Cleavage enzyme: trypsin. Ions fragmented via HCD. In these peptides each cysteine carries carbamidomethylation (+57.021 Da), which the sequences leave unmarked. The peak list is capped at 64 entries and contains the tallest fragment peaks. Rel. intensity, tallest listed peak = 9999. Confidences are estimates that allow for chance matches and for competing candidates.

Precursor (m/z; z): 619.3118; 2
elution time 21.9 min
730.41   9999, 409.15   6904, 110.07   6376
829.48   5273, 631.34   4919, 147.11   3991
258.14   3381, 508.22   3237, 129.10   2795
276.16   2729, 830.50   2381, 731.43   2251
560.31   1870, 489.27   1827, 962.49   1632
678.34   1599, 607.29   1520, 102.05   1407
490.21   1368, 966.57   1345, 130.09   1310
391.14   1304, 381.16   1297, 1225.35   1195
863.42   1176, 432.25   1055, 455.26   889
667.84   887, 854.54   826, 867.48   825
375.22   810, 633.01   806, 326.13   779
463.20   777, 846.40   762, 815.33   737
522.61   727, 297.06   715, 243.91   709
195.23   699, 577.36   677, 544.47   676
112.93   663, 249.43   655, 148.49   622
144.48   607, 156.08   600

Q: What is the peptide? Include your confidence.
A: (+42.01)-DNHVVAAGGVEK
P(correct): 99%

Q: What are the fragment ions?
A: 102.05 Imm-E | 110.07 Imm-H | 129.10 y1-H2O | 130.09 y1-NH3 | 147.11 y1 | 258.14 y2-H2O | 276.16 y2 | 375.22 y3 | 381.16 a3 | 391.14 b3-H2O | 409.15 b3 | 432.25 y4 | 489.27 y5 | 490.21 b4-H2O | 508.22 b4 | 560.31 y6 | 607.29 b5 | 631.34 y7 | 730.41 y8 | 829.48 y9

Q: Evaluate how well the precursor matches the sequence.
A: Computed m/z 619.3122, giving -0.7 ppm error.

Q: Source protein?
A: Nicotinate-nucleotide pyrophosphorylase [carboxylating] (QPRT, Q15274), residues 172 to 183.

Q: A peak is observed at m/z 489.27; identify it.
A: What appears at m/z 489.27 is y5, namely the last 5 residues (GGVEK), charge 1+.